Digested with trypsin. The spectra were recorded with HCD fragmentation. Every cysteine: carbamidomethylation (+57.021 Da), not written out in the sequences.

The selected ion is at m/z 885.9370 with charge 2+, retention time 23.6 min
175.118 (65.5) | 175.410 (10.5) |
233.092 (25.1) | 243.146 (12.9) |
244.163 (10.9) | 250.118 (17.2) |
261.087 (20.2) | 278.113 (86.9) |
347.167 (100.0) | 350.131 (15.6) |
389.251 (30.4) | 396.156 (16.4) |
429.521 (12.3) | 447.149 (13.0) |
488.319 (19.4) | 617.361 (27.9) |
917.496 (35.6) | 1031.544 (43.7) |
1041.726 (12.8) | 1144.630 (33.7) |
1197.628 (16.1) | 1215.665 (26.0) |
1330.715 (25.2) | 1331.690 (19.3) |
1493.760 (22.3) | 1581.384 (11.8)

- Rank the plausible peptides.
  #1 YNYDALNSNVEVNKK (very strong, 99%)

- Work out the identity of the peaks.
  278.113 = b2, 1031.544 = y9, 917.496 = y8, 1144.630 = y10, 389.251 = y3, 617.361 = y5, 1215.665 = y11, 1493.760 = y13, 261.087 = b2-NH3, 488.319 = y4, 250.118 = a2, 350.131 = internal YDA, 243.146 = internal NK